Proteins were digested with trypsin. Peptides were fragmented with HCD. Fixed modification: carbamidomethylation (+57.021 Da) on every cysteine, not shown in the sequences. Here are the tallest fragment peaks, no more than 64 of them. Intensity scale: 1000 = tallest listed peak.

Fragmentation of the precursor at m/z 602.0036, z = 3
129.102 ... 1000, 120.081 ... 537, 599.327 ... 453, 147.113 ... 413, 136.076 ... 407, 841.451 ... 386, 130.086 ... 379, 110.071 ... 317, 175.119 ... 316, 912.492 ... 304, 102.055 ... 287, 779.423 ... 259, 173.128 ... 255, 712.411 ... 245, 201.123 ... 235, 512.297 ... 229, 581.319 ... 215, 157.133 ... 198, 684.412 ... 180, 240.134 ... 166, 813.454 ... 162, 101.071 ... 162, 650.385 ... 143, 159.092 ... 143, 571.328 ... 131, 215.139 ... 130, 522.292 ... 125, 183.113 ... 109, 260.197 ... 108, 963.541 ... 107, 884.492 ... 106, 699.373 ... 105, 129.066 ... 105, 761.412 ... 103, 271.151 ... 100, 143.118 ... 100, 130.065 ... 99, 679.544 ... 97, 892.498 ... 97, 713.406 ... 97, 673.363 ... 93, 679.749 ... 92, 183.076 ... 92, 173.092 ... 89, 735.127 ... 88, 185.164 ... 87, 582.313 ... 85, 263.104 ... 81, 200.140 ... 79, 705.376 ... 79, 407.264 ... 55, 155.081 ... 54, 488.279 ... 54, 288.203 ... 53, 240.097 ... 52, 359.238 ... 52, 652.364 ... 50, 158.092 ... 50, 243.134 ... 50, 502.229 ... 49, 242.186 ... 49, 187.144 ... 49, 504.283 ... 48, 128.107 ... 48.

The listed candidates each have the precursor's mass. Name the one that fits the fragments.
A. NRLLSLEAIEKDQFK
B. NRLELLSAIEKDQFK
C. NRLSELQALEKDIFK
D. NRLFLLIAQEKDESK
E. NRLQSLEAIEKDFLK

NRLQSLEAIEKDFLK, listed as E.

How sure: 0.99
Ions assigned:
* 101.071 = imm. Q
* 102.055 = imm. E
* 120.081 = imm. F
* 129.102 = y1-H2O
* 130.086 = y1-NH3
* 147.113 = y1
* 173.128 = internal-SL-CO
* 183.113 = internal-SL-H2O
* 201.123 = internal-SL
* 215.139 = internal-LE-CO
* 242.186 = y2-H2O
* 243.134 = internal-LE
* 260.197 = y2
* 263.104 = internal-DF
* 271.151 = b2
* 407.264 = y3
* 504.283 = y4-H2O
* 512.297 = b4
* 522.292 = y4
* 571.328 = a5
* 581.319 = b5-H2O
* 599.327 = b5
* 650.385 = y5
* 684.412 = a6
* 699.373 = b12++
* 712.411 = b6
* 761.412 = y6-H2O
* 779.423 = y6
* 813.454 = a7
* 841.451 = b7
* 884.492 = a8
* 892.498 = y7
* 912.492 = b8
* 963.541 = y8